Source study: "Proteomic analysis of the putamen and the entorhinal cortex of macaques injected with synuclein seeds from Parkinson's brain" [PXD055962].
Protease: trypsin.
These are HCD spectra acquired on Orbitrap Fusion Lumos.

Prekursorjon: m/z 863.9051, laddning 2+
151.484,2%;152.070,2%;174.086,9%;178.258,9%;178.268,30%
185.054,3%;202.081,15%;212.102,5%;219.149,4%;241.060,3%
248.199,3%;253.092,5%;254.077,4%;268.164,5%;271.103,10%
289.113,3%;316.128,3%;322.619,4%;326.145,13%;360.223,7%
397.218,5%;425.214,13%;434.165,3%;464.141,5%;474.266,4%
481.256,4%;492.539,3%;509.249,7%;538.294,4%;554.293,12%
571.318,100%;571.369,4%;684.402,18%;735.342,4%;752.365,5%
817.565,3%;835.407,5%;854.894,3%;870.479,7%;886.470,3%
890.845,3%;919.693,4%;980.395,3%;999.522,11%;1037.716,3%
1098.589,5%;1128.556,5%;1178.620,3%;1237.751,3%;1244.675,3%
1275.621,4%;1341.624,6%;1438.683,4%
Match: NSSYFEEWIPNNVK
Conf.: 75%
Ions assigned:
174.086,a2
185.054,b2-17
202.081,b2
212.102,int. PN
271.103,b3-18
289.113,b3
316.128,int. EW
326.145,int. PNN
360.223,y3
425.214,int. PNNV
434.165,b4-18
474.266,y4
554.293,y5-17
571.318,y5
684.402,y6
854.894,precursor-18^2
870.479,y7
999.522,y8
1128.556,y9
1275.621,y10
1438.683,y11